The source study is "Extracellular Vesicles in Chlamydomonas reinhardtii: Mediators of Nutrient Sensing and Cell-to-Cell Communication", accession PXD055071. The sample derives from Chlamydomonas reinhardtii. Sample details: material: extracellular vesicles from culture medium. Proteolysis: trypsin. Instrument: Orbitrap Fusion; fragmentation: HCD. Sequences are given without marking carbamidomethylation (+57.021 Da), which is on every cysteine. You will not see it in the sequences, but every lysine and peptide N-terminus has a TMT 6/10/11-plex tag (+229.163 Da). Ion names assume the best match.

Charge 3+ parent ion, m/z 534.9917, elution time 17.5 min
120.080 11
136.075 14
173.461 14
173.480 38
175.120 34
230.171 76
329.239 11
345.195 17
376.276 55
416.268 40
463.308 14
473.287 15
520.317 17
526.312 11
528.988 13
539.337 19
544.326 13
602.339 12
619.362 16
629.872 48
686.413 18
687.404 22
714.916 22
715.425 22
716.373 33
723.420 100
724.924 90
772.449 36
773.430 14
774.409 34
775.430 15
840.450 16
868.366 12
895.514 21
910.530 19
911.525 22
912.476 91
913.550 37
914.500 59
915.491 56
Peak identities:
175.120,y1 +R
416.268,y5++
329.239,b1 +V
544.326,b3 +NT
772.449,b5 +LD
629.872,b7++ +KE
686.413,b8++ +I
714.916,b9++ +G
526.312,b3-H2O
528.988,prec-H2O+++
230.171,intact tag
Possible identities:
- VNTLDKEIGR: 0.98
Theoretical neutral mass: 1601.9507 Da; Intensity explained: 26%; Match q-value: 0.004; Protein match: Uncharacterized protein (CHLRE_01g001100v5, A0A2K3E4N7); Location: 220-229; Order not shown by the fragments: N2-T3, L4-D5, K6-E7